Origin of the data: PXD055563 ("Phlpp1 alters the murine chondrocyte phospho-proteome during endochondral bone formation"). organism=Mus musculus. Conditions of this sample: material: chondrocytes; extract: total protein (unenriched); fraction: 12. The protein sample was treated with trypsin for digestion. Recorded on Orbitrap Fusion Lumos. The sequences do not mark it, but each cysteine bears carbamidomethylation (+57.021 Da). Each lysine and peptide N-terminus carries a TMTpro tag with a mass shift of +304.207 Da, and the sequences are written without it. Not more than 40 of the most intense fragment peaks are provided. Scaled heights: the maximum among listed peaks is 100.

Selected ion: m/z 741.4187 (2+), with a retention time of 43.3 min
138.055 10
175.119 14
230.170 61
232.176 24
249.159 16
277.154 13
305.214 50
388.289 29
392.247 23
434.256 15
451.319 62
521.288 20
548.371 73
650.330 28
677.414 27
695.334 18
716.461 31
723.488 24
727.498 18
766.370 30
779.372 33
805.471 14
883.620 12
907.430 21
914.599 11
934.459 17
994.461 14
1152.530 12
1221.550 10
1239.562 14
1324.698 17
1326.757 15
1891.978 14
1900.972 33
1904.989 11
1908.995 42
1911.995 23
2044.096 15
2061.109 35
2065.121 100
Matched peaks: 451.319 [y1]; 548.371 [y2]; 716.461 [y4]; 434.256 [b1]; 695.334 [b3]; 766.370 [b4]; 934.459 [b6]; 305.214 [intact tag]
First choice: ECTAPAPK (confidence 0.99)
Mods: only the fixed ones
Precursor error: +1.6 ppm
Bond coverage: 5 of 7
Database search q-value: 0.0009
Organism: Mus musculus
Measured neutral mass: 1480.823 Da
Order not shown by the fragments: C2-T3, P5-A6